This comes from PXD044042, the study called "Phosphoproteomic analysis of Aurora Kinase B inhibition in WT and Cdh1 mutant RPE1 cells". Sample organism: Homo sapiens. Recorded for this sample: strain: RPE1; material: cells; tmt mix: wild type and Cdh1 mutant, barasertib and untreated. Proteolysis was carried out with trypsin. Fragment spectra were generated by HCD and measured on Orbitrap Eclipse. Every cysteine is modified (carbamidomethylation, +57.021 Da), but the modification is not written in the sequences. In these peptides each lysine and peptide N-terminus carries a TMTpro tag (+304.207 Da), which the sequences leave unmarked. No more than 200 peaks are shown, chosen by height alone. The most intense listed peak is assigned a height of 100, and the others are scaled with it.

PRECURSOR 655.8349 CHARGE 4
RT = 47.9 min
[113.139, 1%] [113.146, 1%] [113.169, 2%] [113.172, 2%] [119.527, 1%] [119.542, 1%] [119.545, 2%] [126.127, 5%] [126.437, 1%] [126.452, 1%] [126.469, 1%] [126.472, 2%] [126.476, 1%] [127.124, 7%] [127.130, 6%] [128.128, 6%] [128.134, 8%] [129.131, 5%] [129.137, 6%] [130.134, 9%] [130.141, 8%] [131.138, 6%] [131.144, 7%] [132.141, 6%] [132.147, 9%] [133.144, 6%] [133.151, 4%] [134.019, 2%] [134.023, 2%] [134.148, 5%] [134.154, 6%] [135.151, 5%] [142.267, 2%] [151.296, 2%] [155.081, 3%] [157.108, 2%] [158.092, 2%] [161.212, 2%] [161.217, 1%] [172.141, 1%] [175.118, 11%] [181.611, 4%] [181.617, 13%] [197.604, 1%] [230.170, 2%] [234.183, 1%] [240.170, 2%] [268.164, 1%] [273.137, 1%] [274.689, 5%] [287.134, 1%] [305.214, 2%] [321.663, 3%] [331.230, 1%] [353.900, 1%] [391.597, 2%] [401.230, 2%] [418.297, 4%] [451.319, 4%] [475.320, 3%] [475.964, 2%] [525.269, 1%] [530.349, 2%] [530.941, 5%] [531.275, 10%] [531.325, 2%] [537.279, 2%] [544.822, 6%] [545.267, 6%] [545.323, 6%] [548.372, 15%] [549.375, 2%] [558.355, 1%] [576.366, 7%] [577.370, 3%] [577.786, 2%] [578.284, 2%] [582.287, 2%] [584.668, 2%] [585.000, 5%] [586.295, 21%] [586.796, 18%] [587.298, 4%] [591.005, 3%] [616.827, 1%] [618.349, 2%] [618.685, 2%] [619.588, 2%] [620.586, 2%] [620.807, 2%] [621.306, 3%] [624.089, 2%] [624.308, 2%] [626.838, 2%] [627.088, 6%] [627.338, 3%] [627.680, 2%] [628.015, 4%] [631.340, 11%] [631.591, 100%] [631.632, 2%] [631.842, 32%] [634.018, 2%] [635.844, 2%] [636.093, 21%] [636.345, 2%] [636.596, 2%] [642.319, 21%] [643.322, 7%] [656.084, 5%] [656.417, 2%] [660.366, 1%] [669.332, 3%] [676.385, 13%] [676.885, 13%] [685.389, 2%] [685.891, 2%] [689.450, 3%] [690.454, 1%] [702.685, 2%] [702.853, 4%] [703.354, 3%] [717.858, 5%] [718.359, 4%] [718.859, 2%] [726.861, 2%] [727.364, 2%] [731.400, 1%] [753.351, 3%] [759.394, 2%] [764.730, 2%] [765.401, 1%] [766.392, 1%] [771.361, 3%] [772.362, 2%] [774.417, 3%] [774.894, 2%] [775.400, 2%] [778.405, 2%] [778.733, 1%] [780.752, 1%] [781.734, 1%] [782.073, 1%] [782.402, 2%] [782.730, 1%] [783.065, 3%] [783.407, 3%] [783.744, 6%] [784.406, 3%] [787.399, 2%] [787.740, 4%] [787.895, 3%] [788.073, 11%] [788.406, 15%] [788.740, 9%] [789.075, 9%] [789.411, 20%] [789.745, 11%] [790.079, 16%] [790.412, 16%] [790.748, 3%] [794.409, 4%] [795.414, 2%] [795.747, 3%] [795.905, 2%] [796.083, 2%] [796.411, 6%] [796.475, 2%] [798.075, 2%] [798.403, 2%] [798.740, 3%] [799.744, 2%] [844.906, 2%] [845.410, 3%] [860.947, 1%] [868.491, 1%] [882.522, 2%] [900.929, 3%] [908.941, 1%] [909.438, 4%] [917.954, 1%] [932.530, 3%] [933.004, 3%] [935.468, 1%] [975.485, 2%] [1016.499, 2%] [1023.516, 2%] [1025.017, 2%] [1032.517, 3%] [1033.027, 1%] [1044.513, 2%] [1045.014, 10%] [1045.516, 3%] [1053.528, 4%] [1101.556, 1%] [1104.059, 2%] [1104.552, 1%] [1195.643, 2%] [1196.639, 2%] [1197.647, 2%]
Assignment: IGTLQDRPPS(ph)PFREPPGSER
How sure: almost certain, 99%
Modified residues: phosphorylation on S10
Calculated mass: 2619.3131 Da
Intensity explained: 37%
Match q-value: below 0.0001
Protein match: Pleckstrin homology-like domain family B member 1 (PHLDB1, Q86UU1)
Residues whose order the peaks leave open: Q5-D6, P8-S10, P11-R13, P16-E19
Fragment assignments: 175.118 [y1] | 545.267 [y5] | 273.137 [y5 2+] | 642.319 [y6] | 321.663 [y6 2+] | 771.361 [y7] | 586.295 [y10 2+] | 418.297 [b1] | 475.320 [b2] | 576.366 [b3] | 689.450 [b4] | 932.530 [b6] | 544.822 [b7 2+] | 157.108 [y1-H2O] | 158.092 [y1-NH3] | 287.134 [y2-NH3] | 624.308 [y6-H2O] | 753.351 [y7-H2O] | 577.786 [y10-NH3 2+] | 620.807 [y11-H3PO4 2+] | 669.332 [y12-H3PO4 2+] | 717.858 [y13-H3PO4 2+] | 795.905 [y14-H3PO4 2+] | 558.355 [b3-H2O] | 676.385 [b10-H3PO4 2+] | 548.372 [a3] | 631.340 [precursor-H3PO4 4+] | 401.230 [int(PFR)] | 305.214 [intact tag] | 126.127 [reporter ion] | 127.124 [reporter ion] | 127.130 [reporter ion] | 128.128 [reporter ion] | 128.134 [reporter ion] | 129.131 [reporter ion] | 129.137 [reporter ion] | 130.134 [reporter ion] | 130.141 [reporter ion] | 131.138 [reporter ion] | 131.144 [reporter ion] | 132.141 [reporter ion] | 132.147 [reporter ion] | 133.144 [reporter ion] | 133.151 [reporter ion] | 134.148 [reporter ion] | 134.154 [reporter ion] | 135.151 [reporter ion] | 545.323 [b7 2+ isotope] | 549.375 [a3 isotope] | 577.370 [b3 isotope] | 578.284 [y10-NH3 2+ isotope] | 586.796 [y10 2+ isotope] | 587.298 [y10 2+ 2nd isotope] | 621.306 [y11-H3PO4 2+ isotope] | 643.322 [y6 isotope] | 676.885 [b10-H3PO4 2+ isotope] | 690.454 [b4 isotope] | 718.359 [y13-H3PO4 2+ isotope] | 718.859 [y13-H3PO4 2+ 2nd isotope] | 772.362 [y7 isotope]